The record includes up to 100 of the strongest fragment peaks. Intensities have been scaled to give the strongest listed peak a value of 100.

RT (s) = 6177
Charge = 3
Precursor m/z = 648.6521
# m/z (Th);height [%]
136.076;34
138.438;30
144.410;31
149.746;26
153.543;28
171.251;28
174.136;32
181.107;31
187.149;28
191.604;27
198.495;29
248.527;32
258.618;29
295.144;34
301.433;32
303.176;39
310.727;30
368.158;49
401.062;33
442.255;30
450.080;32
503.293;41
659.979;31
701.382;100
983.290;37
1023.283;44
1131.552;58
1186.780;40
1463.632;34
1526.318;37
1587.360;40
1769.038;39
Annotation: 303.176 (y3 +AGR); 503.293 (y5 +SL); 1131.552 (y11); 295.144 (b2 +FF); 136.076 (imm. Y)
Proposed peptide: FFNQLYGGVDYHSLAGR (0.90)
Modified residues: none; Calculated monoisotopic mass: 1942.9326 Da; Precursor mass error: +1.0 ppm; Explained intensity: 18%; Backbone bonds with an ion: 4 of 16; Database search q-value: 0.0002; Protein match: Cysteine sulfinic acid decarboxylase (CSAD, A0A671XDK7); Taxon: Sparus aurata

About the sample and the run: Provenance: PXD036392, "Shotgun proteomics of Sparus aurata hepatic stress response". The origin of the sample is Sparus aurata. The protein sample was treated with trypsin for digestion. Spectra from Q Exactive.